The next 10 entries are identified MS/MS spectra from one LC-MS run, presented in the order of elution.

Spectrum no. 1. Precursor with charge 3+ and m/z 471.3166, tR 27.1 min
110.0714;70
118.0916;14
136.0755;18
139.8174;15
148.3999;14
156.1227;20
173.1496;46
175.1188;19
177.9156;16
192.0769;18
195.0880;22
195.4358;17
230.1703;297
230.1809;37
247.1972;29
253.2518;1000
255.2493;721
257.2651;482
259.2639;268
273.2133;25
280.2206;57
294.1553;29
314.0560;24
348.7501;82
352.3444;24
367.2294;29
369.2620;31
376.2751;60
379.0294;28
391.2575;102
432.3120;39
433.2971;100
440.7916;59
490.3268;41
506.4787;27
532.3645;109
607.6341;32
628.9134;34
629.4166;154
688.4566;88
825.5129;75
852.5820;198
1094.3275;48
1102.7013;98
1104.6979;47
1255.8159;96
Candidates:
1. (+229.16)-K(+229.16)HGVVGK(+229.16) 90%
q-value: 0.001
Observed mass: 1410.928 Da
Peaks accounted for: 110.0714 -> imm(H), 230.1703 -> intact tag, 376.2751 -> y1, 391.2575 -> b3^2, 433.2971 -> y2, 440.7916 -> b4^2, 490.3268 -> b5^2, 532.3645 -> y3, 688.4566 -> y5, 825.5129 -> y6

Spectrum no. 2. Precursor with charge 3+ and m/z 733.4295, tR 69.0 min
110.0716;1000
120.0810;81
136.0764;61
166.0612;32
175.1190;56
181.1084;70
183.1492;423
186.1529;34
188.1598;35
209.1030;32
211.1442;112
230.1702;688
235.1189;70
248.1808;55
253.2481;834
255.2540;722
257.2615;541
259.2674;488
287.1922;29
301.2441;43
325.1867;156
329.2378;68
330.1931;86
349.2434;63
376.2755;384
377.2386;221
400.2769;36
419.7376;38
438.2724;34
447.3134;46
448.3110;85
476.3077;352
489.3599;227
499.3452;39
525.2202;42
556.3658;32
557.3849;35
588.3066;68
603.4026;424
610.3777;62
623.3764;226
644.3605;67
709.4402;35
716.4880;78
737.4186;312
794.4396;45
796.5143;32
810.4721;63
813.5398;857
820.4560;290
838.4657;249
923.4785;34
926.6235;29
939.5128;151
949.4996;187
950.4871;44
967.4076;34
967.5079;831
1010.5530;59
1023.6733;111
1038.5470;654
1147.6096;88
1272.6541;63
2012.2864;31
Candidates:
1. (+229.16)-FVFNTEAHPIPINLK(+229.16) 99%
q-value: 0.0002
Organism: Pisum sativum
Observed mass: 2197.267 Da
Peaks accounted for: 110.0716 -> imm(H), 120.0810 -> imm(F), 181.1084 -> int AH-28, 183.1492 -> int PI-28, 209.1030 -> int AH, 211.1442 -> int PI, 230.1702 -> intact tag, 235.1189 -> int HP, 325.1867 -> int PIN, 349.2434 -> a1, 376.2755 -> y1, 377.2386 -> b1, 438.2724 -> int IPIN, 448.3110 -> a2, 476.3077 -> b2, 489.3599 -> y2, 588.3066 -> b8^2, 603.4026 -> y3, 623.3764 -> b3, 716.4880 -> y4, 737.4186 -> b4, 796.5143 -> y5-17, 810.4721 -> a5, 813.5398 -> y5, 820.4560 -> b5-18, 838.4657 -> b5, 926.6235 -> y6, 939.5128 -> a6, 949.4996 -> b6-18, 950.4871 -> b6-17, 967.5079 -> b6, 1010.5530 -> a7, 1023.6733 -> y7, 1038.5470 -> b7, 1272.6541 -> b9

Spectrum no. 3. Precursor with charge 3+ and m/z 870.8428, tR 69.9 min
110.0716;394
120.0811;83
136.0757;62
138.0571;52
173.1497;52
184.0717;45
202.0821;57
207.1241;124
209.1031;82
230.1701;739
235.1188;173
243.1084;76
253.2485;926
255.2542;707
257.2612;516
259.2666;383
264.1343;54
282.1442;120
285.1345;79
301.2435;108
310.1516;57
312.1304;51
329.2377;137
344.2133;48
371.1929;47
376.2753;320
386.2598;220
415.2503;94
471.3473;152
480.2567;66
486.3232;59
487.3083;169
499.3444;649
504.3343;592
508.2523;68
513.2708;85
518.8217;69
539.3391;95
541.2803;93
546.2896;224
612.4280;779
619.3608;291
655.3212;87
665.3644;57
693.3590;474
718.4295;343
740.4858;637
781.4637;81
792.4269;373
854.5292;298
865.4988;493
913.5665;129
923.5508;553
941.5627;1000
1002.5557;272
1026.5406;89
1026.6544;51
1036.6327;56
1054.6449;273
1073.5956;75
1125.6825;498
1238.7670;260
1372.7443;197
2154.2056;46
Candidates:
1. (+229.16)-VGLIQNSIALPTTAHFVDQK(+229.16) 99%
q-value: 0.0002
Organism: Pisum sativum
Observed mass: 2609.507 Da
Peaks accounted for: 110.0716 -> imm(H), 120.0811 -> imm(F), 184.0717 -> int NS-18, 202.0821 -> int NS, 209.1031 -> int AH, 230.1701 -> intact tag, 243.1084 -> int QN, 285.1345 -> int HF, 301.2435 -> a1, 310.1516 -> int TAH, 329.2377 -> b1, 371.1929 -> int PTTA, 376.2753 -> y1, 386.2598 -> b2, 471.3473 -> a3, 486.3232 -> y2-18, 487.3083 -> y2-17, 499.3444 -> b3, 504.3343 -> y2, 508.2523 -> int PTTAH, 612.4280 -> b4, 619.3608 -> y3, 655.3212 -> int PTTAHF, 718.4295 -> y4, 740.4858 -> b5, 854.5292 -> b6, 865.4988 -> y5, 913.5665 -> a7, 923.5508 -> b7-18, 941.5627 -> b7, 1002.5557 -> y6, 1026.6544 -> a8, 1036.6327 -> b8-18, 1054.6449 -> b8, 1073.5956 -> y7, 1125.6825 -> b9, 1238.7670 -> b10, 1372.7443 -> y10

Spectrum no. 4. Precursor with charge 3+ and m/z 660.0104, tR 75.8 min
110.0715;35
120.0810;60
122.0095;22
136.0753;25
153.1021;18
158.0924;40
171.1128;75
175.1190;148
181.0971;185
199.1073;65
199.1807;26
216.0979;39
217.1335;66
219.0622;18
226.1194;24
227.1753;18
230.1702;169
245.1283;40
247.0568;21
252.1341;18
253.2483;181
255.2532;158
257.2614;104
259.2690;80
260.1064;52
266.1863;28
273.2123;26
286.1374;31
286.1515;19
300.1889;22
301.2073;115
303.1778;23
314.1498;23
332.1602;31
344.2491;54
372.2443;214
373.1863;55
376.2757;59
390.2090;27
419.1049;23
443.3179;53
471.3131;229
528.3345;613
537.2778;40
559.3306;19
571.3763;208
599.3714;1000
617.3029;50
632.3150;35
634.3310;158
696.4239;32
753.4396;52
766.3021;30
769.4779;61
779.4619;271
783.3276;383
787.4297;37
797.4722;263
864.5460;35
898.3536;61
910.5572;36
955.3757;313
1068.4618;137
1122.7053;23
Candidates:
1. [+229.1629]-AAVGAPTILGDC[+45.9877]PFSQR 90%
Observed mass: 1977.009 Da
Peaks accounted for: 120.0810 -> imm(F), 158.0924 -> y1-17, 171.1128 -> int AV, 175.1190 -> y1, 181.0971 -> int PT-18, 199.1073 -> int PT, 199.1807 -> int IL-28, 216.0979 -> int SQ, 217.1335 -> int PF-28, 219.0622 -> int C[+45.9877]P-28, 226.1194 -> int GAP, 227.1753 -> int IL, 230.1702 -> intact tag, 245.1283 -> int PF, 247.0568 -> int C[+45.9877]P, 273.2123 -> a1, 286.1374 -> int LGD, 286.1515 -> y2-17, 301.2073 -> b1, 303.1778 -> y2, 314.1498 -> int PFS-18, 332.1602 -> int PFS, 344.2491 -> a2, 372.2443 -> b2, 373.1863 -> y3-17, 390.2090 -> y3, 419.1049 -> int GDC[+45.9877]P, 443.3179 -> a3, 471.3131 -> b3, 528.3345 -> b4, 537.2778 -> y4, 571.3763 -> a5, 599.3714 -> b5, 617.3029 -> y5-17, 634.3310 -> y5, 696.4239 -> b6, 766.3021 -> y6-17, 769.4779 -> a7, 779.4619 -> b7-18, 783.3276 -> y6, 797.4722 -> b7, 898.3536 -> y7, 910.5572 -> b8, 955.3757 -> y8, 1068.4618 -> y9

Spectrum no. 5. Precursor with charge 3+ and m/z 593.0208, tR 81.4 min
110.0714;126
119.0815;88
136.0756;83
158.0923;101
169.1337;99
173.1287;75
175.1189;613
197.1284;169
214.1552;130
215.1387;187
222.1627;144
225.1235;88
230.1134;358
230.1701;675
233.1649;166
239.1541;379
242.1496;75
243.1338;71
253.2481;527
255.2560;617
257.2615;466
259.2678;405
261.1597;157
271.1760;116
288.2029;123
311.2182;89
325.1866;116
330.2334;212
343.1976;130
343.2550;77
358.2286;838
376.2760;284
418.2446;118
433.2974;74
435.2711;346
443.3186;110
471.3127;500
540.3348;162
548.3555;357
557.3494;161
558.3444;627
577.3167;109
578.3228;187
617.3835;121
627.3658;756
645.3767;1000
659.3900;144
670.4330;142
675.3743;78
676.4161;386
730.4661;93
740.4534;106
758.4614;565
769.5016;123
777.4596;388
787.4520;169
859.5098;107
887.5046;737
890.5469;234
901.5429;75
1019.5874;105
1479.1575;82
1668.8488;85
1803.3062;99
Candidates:
1. (+229.16)-QISSLELTQIFLR 99%
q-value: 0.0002
Organism: Pisum sativum
Observed mass: 1776.041 Da
Peaks accounted for: 158.0923 -> y1-17, 175.1189 -> y1, 197.1284 -> int LT-18, 214.1552 -> int QI-28, 215.1387 -> int LT, 225.1235 -> int LE-18, 230.1134 -> int TQ, 230.1701 -> intact tag, 233.1649 -> int IF-28, 242.1496 -> int QI, 243.1338 -> int LE, 261.1597 -> int IF, 271.1760 -> y2-17, 288.2029 -> y2, 325.1866 -> int LTQ-18, 330.2334 -> a1, 343.1976 -> int LTQ, 358.2286 -> b1, 418.2446 -> y3-17, 435.2711 -> y3, 443.3186 -> a2, 471.3127 -> b2, 540.3348 -> b3-18, 548.3555 -> y4, 558.3444 -> b3, 617.3835 -> a4, 627.3658 -> b4-18, 645.3767 -> b4, 659.3900 -> y5-17, 676.4161 -> y5, 730.4661 -> a5, 740.4534 -> b5-18, 758.4614 -> b5, 777.4596 -> y6, 859.5098 -> a6, 887.5046 -> b6, 890.5469 -> y7, 1019.5874 -> y8

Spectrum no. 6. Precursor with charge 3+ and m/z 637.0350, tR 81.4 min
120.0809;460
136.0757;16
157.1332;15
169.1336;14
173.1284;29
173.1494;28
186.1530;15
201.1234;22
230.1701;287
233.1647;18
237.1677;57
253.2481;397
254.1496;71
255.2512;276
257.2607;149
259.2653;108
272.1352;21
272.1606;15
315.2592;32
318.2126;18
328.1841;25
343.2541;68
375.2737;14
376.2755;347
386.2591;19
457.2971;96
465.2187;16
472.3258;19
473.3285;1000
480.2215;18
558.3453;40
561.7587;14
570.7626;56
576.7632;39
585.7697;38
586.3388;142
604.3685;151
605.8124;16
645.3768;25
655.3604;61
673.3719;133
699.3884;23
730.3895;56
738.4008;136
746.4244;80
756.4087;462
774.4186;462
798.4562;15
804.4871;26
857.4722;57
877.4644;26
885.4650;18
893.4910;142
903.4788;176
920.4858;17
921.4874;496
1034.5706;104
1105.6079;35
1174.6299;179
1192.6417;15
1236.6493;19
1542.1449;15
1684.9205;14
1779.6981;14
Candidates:
1. (+229.16)-LNESTFLASLMPK(+229.16) 99%
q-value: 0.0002
Organism: Pisum sativum
Observed mass: 1908.083 Da
Peaks accounted for: 120.0809 -> imm(F), 173.1284 -> int SL-28, 201.1234 -> int SL, 230.1701 -> intact tag, 237.1677 -> y2^2, 254.1496 -> int LAS-18, 272.1606 -> int LAS, 315.2592 -> a1, 343.2541 -> b1, 376.2755 -> y1, 457.2971 -> b2, 473.3285 -> y2, 558.3453 -> a3, 586.3388 -> b3, 604.3685 -> y3, 645.3768 -> a4, 655.3604 -> b4-18, 673.3719 -> b4, 746.4244 -> a5, 756.4087 -> b5-18, 774.4186 -> b5, 804.4871 -> y5, 893.4910 -> a6, 903.4788 -> b6-18, 921.4874 -> b6, 1034.5706 -> b7, 1105.6079 -> b8, 1174.6299 -> b9-18, 1192.6417 -> b9

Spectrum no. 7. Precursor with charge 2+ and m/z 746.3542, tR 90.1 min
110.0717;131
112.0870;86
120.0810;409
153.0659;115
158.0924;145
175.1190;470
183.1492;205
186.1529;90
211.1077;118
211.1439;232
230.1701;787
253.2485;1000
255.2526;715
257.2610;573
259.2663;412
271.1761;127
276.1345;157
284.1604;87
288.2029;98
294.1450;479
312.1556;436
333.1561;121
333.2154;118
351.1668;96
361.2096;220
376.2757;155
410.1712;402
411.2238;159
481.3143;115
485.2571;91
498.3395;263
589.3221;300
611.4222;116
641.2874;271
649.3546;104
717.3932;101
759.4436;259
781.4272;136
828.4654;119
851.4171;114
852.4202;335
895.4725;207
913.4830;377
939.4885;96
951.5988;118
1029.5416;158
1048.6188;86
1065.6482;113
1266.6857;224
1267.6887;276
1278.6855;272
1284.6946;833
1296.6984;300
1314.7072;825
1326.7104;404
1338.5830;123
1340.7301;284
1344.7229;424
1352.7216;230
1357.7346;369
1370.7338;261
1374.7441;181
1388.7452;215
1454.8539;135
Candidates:
1. [+229.1629]-MLDFDFLC[+45.9877]GR 90%
Organism: Pisum sativum
Observed mass: 1490.694 Da
Peaks accounted for: 112.0870 -> imm(R-17), 120.0810 -> imm(F), 158.0924 -> y1-17, 175.1190 -> y1, 230.1701 -> intact tag, 333.2154 -> a1, 361.2096 -> b1, 589.3221 -> b3, 641.2874 -> y5, 851.4171 -> b5

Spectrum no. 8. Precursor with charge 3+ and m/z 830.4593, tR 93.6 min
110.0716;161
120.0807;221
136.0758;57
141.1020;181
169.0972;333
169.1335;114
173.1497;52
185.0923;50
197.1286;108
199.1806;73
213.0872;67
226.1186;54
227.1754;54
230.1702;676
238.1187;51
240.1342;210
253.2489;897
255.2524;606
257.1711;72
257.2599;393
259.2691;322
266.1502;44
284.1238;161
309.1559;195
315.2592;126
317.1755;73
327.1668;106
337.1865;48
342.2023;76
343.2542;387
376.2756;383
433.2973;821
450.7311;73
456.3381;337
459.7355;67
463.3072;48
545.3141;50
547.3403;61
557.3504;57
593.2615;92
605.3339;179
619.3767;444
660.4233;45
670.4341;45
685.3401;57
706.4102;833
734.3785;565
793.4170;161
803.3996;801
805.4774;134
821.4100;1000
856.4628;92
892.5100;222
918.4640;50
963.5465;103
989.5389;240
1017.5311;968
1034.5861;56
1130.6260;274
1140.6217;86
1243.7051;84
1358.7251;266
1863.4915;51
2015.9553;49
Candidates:
1. [+229.1629]-LIC[+45.9877]ESPVLLDPAASVSWGK[+229.1629] 90%
Organism: Pisum sativum
Observed mass: 2488.356 Da
Peaks accounted for: 141.1020 -> int PA-28, 169.0972 -> int PA, 169.1335 -> int PV-28, 185.0923 -> int SP, 197.1286 -> int PV, 199.1806 -> int LL-28, 213.0872 -> int DP, 227.1754 -> int LL, 230.1702 -> intact tag, 240.1342 -> int PAA, 284.1238 -> int DPA, 315.2592 -> a1, 327.1668 -> int PAAS, 342.2023 -> int LLD, 343.2542 -> b1, 376.2756 -> y1, 433.2973 -> y2, 456.3381 -> b2, 605.3339 -> b3, 619.3767 -> y3, 706.4102 -> y4, 734.3785 -> b4, 793.4170 -> a5, 803.3996 -> b5-18, 805.4774 -> y5, 821.4100 -> b5, 892.5100 -> y6, 918.4640 -> b6, 963.5465 -> y7, 989.5389 -> a7, 1017.5311 -> b7, 1034.5861 -> y8, 1130.6260 -> b8, 1243.7051 -> b9, 1358.7251 -> b10

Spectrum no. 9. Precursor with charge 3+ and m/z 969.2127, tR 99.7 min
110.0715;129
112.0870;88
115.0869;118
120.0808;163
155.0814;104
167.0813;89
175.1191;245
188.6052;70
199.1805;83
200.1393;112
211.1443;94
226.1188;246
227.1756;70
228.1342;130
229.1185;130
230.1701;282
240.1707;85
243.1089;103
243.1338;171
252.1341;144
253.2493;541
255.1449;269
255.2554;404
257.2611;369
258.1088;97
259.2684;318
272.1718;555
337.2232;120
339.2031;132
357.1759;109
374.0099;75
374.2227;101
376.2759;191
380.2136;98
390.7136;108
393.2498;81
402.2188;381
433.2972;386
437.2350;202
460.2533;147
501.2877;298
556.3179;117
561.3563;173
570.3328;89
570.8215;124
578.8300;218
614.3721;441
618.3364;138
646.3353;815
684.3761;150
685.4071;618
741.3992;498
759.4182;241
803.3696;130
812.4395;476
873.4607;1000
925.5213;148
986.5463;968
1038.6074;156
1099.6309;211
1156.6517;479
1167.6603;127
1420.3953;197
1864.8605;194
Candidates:
1. (+229.16)-GSASNINILGILEVQELLAGGGANIPR 99%
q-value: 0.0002
Organism: Pisum sativum
Observed mass: 2904.616 Da
Peaks accounted for: 112.0870 -> imm(R-17), 175.1191 -> y1, 199.1805 -> int IL-28, 200.1393 -> int NI-28, 211.1443 -> int IP, 227.1756 -> int IL, 228.1342 -> int NI, 229.1185 -> int EV, 230.1701 -> intact tag, 243.1089 -> int GAN, 243.1338 -> int LE, 255.1449 -> y2-17, 258.1088 -> int QE, 272.1718 -> y2, 357.1759 -> int EVQ, 374.2227 -> b2, 570.3328 -> y5, 618.3364 -> a5, 646.3353 -> b5, 684.3761 -> y7, 741.3992 -> y8, 759.4182 -> b6, 812.4395 -> y9, 873.4607 -> b7, 925.5213 -> y10, 986.5463 -> b8, 1038.6074 -> y11, 1099.6309 -> b9, 1156.6517 -> b10, 1167.6603 -> y12

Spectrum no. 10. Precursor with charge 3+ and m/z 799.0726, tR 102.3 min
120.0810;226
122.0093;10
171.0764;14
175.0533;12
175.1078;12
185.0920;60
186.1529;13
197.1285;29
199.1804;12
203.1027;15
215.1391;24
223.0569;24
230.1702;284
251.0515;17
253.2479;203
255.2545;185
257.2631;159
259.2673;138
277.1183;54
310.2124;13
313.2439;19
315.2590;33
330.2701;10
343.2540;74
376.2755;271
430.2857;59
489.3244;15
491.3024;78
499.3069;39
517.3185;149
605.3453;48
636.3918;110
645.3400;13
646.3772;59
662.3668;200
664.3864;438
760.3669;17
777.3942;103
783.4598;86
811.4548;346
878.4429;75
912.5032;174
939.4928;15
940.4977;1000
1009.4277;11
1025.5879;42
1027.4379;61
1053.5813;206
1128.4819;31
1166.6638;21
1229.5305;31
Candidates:
1. [+229.1629]-LSSFFEILTTC[+45.9877]TDGNDK[+229.1629] 90%
Organism: Pisum sativum
Observed mass: 2394.196 Da
Peaks accounted for: 120.0810 -> imm(F), 175.1078 -> int TT-28, 185.0920 -> int TT-18, 197.1285 -> int LT-18, 203.1027 -> int TT, 215.1391 -> int LT, 223.0569 -> int TC[+45.9877]-28, 230.1702 -> intact tag, 251.0515 -> int TC[+45.9877], 277.1183 -> int FE, 315.2590 -> a1, 343.2540 -> b1, 376.2755 -> y1, 430.2857 -> b2, 489.3244 -> a3, 491.3024 -> y2, 499.3069 -> b3-18, 517.3185 -> b3, 605.3453 -> y3, 636.3918 -> a4, 645.3400 -> y4-17, 646.3772 -> b4-18, 662.3668 -> y4, 664.3864 -> b4, 760.3669 -> y5-17, 777.3942 -> y5, 783.4598 -> a5, 811.4548 -> b5, 878.4429 -> y6, 912.5032 -> a6, 940.4977 -> b6, 1009.4277 -> y7-18, 1025.5879 -> a7, 1027.4379 -> y7, 1053.5813 -> b7, 1128.4819 -> y8, 1166.6638 -> b8, 1229.5305 -> y9

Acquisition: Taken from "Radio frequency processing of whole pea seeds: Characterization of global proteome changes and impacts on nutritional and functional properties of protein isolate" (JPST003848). Sample: Lathyrus oleraceus subsp. oleraceus. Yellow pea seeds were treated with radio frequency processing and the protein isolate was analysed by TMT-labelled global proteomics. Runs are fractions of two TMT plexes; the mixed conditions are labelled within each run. Sample conditions: material: seed protein isolate. The peptides come from proteins digested with trypsin. MS used: Q Exactive.